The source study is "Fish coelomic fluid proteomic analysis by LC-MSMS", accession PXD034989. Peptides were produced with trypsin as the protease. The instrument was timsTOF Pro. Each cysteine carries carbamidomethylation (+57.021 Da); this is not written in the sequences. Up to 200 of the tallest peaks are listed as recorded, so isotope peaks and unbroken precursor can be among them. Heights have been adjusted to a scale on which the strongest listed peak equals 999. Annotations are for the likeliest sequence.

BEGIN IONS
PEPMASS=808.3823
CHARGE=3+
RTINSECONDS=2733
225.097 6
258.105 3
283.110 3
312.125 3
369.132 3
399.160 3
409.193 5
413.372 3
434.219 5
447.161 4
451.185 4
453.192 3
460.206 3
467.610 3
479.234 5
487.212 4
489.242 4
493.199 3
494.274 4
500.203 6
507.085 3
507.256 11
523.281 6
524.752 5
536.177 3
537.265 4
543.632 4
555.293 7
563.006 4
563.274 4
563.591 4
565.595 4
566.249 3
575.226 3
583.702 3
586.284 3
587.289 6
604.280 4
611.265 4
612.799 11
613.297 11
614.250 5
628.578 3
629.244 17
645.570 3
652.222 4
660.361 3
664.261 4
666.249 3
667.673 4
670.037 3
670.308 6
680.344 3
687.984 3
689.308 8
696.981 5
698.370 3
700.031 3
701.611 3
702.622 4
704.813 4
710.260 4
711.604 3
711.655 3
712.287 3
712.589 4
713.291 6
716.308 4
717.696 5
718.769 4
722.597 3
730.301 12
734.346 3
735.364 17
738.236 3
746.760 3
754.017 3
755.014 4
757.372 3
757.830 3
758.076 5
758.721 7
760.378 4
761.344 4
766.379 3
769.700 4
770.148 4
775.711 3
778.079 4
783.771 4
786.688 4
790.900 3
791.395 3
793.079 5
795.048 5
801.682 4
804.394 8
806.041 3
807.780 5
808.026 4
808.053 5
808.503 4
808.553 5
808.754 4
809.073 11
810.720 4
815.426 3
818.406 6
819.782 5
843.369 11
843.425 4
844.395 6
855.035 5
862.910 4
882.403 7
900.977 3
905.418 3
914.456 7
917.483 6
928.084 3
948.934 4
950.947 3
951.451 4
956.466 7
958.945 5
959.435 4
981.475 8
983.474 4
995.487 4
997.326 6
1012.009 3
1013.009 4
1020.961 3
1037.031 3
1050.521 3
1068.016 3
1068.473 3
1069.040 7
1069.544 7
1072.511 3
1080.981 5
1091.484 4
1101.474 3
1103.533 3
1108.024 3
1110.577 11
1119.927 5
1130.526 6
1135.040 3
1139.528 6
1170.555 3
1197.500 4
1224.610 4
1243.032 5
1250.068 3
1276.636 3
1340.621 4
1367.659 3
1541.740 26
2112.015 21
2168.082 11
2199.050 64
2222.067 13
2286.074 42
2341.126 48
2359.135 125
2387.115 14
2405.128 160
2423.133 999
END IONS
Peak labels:
* 225.097 = b2
* 312.125 = b3
* 399.160 = b4
* 489.242 = y4-H2O
* 500.203 = b5
* 507.256 = y4
* 555.293 = y9++
* 604.280 = y5-H2O
* 612.799 = y10++
* 613.297 = y10++ M+1
* 629.244 = b6
* 670.308 = y11++
* 712.287 = b7-H2O
* 730.301 = b7
* 734.346 = y12++
* 735.364 = y6
* 818.406 = y7-CH4SO
* 843.369 = b8
* 882.403 = y7
* 956.466 = b9
* 958.945 = b17++
* 981.475 = y8
* 1013.009 = y17++
* 1080.981 = b19-NH3++
* 1135.040 = y20-NH3++
* 1224.610 = y10
* 1541.740 = b14
* 2112.015 = y18
* 2199.050 = y19
* 2222.067 = y20-CH4SO
* 2286.074 = y20
* 2423.133 = prec
Assignment: HSSSTETIIQDDKVM[Oxidation]LDCTVK - 90%
PTMs: oxidation on M15; Formula: C99H167N27O39S2; Calculated monoisotopic mass: 2422.1356 Da; Precursor mass error: -4.3 ppm; Bonds covered: 16 of 20; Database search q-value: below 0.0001